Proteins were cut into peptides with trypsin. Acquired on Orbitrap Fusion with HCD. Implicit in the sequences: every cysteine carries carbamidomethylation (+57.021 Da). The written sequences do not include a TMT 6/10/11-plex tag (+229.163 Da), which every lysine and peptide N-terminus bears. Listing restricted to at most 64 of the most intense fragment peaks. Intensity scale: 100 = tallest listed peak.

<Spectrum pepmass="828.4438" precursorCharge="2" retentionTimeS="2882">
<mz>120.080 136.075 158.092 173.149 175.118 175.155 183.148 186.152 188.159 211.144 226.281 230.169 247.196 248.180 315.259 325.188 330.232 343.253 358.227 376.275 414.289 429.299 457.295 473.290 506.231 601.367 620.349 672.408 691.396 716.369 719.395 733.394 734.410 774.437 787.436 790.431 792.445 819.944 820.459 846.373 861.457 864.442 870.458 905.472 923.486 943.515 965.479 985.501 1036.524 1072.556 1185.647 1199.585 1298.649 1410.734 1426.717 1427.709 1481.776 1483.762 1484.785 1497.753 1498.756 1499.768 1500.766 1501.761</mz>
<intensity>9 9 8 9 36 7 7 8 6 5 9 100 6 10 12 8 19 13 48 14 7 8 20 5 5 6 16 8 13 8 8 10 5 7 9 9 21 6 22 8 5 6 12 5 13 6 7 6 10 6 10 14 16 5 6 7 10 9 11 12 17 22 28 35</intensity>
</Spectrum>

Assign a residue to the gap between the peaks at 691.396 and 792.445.
The spacing of 101.049 matches threonine (T), whose residue mass is 101.048.

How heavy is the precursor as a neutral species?
The neutral mass is 1654.873 Da, from (m/z − 1.00728) × 2.

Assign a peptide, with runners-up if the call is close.
QVYATMPINSFR
ID confidence: secure
Close rivals: none

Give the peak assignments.
cleaved tag at 230.169, b1 at 358.227, y1 at 175.118, b5 at 792.445, b2 at 457.295, a1 at 330.232, b3 at 620.349, y11 at 1298.649, y10 at 1199.585, b4 at 691.396, b6 at 923.486, y9 at 1036.524, b11 at 1481.776, y6 at 733.394, Imm-Y at 136.075, Imm-F at 120.080, a2 at 429.299, y1-NH3 at 158.092, y6-NH3 at 716.369, int(PIN) at 325.188, b5-H2O at 774.437, y8 at 965.479, y7 at 864.442, y4-NH3 at 506.231, b6-H2O at 905.472

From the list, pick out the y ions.
y1, y6, y7, y8, y9, y10 and y11.

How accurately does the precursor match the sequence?
Since the calculated m/z is 828.4425, the error works out to +1.6 ppm.

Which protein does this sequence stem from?
Zinc finger protein 148 (ZNF148, Q9UQR1), residues 649 to 660.